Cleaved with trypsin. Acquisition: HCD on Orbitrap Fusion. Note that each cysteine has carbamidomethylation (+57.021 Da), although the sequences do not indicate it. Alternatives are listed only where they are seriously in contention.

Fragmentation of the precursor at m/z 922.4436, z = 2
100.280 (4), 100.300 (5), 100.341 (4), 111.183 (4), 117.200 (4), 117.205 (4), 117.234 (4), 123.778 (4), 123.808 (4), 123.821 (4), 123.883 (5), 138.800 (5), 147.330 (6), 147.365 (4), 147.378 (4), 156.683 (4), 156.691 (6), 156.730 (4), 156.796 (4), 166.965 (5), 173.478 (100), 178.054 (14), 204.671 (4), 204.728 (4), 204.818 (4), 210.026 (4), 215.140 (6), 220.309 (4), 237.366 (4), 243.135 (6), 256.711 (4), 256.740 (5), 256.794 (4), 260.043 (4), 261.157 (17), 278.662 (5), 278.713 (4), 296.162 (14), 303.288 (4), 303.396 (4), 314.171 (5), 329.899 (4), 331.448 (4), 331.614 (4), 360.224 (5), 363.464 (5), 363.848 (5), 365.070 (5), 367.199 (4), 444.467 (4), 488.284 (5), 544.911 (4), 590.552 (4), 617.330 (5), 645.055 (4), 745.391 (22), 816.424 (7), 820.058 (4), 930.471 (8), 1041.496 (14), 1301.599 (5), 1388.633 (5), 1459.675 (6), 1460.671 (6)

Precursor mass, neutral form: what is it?
Result 1842.873 Da; calc: (m/z − 1.00728) × 2.

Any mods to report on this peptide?
The answer is no.

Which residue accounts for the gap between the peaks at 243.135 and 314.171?
A residue mass of 71.037, that of alanine (A), matches the observed gap of 71.036.

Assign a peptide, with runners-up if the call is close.
EIAAASNEQNAGAEQVNK
Confidence: confident

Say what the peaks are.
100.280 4 ?
100.300 5 ?
100.341 4 ?
111.183 4 ?
117.200 4 ?
117.205 4 ?
117.234 4 ?
123.778 4 ?
123.808 4 ?
123.821 4 ?
123.883 5 ?
138.800 5 ?
147.330 6 ?
147.365 4 ?
147.378 4 ?
156.683 4 ?
156.691 6 ?
156.730 4 ?
156.796 4 ?
166.965 5 ?
173.478 100 ?
178.054 14 ?
204.671 4 ?
204.728 4 ?
204.818 4 ?
210.026 4 ?
215.140 6 a2
220.309 4 ?
237.366 4 ?
243.135 6 b2
256.711 4 ?
256.740 5 ?
256.794 4 ?
260.043 4 ?
261.157 17 y2
278.662 5 ?
278.713 4 ?
296.162 14 b3-H2O
303.288 4 ?
303.396 4 ?
314.171 5 b3
329.899 4 ?
331.448 4 ?
331.614 4 ?
360.224 5 y3
363.464 5 ?
363.848 5 ?
365.070 5 ?
367.199 4 b4-H2O
444.467 4 ?
488.284 5 y4
544.911 4 ?
590.552 4 ?
617.330 5 y5
645.055 4 ?
745.391 22 y7
816.424 7 y8
820.058 4 ?
930.471 8 y9
1041.496 14 y10-NH3
1301.599 5 y12
1388.633 5 y13
1459.675 6 y14
1460.671 6 y14 isotope

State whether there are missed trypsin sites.
None.